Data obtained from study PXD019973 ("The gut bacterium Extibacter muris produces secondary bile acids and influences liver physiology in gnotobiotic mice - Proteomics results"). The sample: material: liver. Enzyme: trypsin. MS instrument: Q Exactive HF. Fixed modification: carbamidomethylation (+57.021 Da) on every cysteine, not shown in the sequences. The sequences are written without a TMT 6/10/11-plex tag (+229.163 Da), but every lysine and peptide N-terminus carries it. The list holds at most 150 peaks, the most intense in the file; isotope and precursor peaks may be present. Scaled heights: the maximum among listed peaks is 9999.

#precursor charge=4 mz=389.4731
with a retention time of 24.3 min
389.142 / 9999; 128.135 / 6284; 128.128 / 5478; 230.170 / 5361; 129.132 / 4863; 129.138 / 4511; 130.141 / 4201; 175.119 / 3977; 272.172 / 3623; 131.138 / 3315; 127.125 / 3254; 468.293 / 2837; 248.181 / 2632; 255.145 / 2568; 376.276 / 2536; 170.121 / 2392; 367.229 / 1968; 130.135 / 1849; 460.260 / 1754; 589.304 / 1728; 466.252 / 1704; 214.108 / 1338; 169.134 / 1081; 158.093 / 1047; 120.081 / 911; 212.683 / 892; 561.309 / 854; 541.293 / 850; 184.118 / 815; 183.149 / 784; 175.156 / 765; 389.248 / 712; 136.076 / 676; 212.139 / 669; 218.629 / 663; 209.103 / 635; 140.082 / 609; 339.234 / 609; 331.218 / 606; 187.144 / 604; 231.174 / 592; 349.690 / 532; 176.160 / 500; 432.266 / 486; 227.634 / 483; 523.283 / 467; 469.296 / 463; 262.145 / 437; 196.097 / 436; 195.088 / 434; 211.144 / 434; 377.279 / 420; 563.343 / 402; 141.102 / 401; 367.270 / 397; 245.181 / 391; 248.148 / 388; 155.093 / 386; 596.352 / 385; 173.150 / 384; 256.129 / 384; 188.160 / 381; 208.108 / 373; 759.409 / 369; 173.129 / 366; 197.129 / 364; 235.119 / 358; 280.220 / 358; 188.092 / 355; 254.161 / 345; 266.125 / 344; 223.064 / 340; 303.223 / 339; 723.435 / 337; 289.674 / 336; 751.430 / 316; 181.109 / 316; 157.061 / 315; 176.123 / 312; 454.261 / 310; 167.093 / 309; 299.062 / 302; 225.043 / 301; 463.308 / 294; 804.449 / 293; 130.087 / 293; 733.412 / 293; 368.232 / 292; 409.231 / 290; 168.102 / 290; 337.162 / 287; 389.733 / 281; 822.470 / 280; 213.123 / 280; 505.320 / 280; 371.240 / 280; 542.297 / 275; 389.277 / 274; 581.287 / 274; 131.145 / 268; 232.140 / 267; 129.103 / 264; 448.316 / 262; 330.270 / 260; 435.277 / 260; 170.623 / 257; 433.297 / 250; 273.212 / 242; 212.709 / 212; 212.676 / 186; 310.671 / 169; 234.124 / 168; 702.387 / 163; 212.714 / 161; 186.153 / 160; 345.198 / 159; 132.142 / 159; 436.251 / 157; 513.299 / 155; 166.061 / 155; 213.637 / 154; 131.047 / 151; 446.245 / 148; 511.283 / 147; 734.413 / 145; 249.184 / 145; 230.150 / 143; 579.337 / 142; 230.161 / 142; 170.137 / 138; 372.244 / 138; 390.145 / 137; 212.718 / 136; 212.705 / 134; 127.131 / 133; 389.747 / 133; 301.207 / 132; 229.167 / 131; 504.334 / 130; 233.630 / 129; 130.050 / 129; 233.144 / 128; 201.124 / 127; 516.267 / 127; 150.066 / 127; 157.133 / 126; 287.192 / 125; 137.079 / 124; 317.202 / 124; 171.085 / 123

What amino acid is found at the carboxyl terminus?
R, arginine.

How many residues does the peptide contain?
It contains 12 residues.

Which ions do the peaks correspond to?
mz,ion
127.125,reporter
127.131,reporter
128.128,reporter
128.135,reporter
129.132,reporter
129.138,reporter
130.135,reporter
130.141,reporter
131.138,reporter
131.145,reporter
132.142,reporter isotope
158.093,y(1)-NH3+
175.119,y(1)+
176.123,y(1)+ isotope
184.118,b(1)++
218.629,b(2)-H2O++
227.634,b(2)++
230.170,tag ion
231.174,tag ion isotope
254.161,y(2)-H2O+
255.145,y(2)-NH3+
262.145,b(3)-H2O++
272.172,y(2)+
310.671,b(4)-H2O++
337.162,internal-AHQ
339.234,a(1)+
367.229,b(1)+
368.232,b(1)+ isotope
371.240,y(3)+
372.244,y(3)+ isotope
436.251,b(2)-H2O+
454.261,b(2)+
468.293,y(4)+
469.296,y(4)+ isotope
513.299,a(3)+
523.283,b(3)-H2O+
541.293,b(3)+
542.297,b(3)+ isotope
596.352,y(5)+
723.435,a(5)+
733.412,y(6)+
734.413,y(6)+ isotope
751.430,b(5)+
804.449,y(7)+
822.470,b(6)+

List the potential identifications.
HSSPLAHQPVPR, probability 0.99
Probable second peptide in the scan: TEELGHPR [z=3] - y(3)+ 409.231, b(2)+ 460.260, y(4)+ 466.252, y(5)+ 579.337, b(3)+ 589.304, b(4)+ 702.387, b(5)+ 759.409